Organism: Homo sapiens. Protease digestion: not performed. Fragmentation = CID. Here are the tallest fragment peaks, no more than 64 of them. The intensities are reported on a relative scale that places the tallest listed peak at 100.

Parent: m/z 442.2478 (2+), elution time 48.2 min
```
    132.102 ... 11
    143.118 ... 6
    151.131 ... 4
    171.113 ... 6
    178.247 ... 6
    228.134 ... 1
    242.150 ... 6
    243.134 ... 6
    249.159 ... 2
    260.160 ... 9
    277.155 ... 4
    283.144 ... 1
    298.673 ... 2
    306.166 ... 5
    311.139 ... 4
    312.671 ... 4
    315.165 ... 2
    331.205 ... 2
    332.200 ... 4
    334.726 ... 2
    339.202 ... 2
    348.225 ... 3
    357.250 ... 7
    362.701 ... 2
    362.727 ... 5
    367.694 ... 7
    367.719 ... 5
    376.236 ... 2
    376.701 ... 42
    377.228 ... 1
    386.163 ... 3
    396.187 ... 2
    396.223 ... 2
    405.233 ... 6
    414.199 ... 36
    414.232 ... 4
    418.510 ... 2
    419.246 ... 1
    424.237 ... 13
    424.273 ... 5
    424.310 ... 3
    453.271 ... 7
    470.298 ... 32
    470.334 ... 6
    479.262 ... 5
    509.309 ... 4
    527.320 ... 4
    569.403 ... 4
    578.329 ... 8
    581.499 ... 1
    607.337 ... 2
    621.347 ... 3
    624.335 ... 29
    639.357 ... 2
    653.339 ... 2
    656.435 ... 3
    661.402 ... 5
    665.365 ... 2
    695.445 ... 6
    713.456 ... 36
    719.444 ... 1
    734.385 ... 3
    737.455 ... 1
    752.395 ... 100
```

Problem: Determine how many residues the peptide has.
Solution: 9 residues.

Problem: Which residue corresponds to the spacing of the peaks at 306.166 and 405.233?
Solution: The residue matching the gap of 99.067 is valine (V), residue mass 99.068.

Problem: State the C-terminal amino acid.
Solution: L/I, that is, leucine or isoleucine.

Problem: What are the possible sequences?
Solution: APNPVVSSL
Confidence in the match: 85%
Also possible: GLENPIQI (prob. 5%)
More than one sequence is compatible with the scan.

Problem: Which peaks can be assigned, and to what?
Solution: y1 132.102; b3 283.144; y3 306.166; y4 405.233; b5 479.262; b6 578.329; b7 665.365; b8-H2O 734.385; b8 752.395

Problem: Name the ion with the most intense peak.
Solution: m/z 752.395 is labelled b8, which refers to the first 8 residues (APNPVVSS), charge 1+.